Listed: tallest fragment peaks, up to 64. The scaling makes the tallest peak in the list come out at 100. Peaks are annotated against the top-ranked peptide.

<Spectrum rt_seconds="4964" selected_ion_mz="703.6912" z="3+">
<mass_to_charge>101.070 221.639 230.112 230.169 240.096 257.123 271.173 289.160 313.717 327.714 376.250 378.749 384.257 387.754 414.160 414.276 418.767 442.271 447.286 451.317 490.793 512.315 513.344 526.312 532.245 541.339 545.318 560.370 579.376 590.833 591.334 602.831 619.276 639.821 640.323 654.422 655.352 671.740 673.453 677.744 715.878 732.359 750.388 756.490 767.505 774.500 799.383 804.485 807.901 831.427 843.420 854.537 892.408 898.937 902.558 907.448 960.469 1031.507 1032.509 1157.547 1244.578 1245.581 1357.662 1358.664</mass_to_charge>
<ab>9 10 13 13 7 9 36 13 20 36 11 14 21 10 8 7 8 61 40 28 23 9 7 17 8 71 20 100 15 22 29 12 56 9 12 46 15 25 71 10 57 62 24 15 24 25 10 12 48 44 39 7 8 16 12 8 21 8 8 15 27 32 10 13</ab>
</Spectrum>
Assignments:
mz,ion
289.160,y3
532.245,y5
619.276,y6
732.359,y7
831.427,y8
960.469,y9
1031.507,y10
442.271,b1
221.639,b1++
541.339,b2
271.173,b2++
654.422,b3
327.714,b3++
767.505,b4
384.257,b4++
854.537,b5
639.821,b9++
1157.547,y12-H3PO4
1244.578,y13-H3PO4
1357.662,y14-H3PO4
418.767,b5-H2O++
490.793,b7-H3PO4++
526.312,b8-H3PO4++
590.833,b9-H3PO4++
414.276,a1
513.344,a2
591.334,b9-H3PO4++ isotope
640.323,b9++ isotope
1032.509,y10 isotope
1245.581,y13-H3PO4 isotope
1358.664,y14-H3PO4 isotope
Candidate: [+304.2071]-HVILSGS[+79.9663]AEVISNEGGR
ID confidence: 0.80
Not ruled out: [+304.2071]-HVILS[+79.9663]GSAEVISNEGGR - 0.15
Measured neutral mass: 2108.052 Da

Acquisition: Sample conditions: fraction: 1. Digestion: trypsin. Fragmentation was carried out by HCD.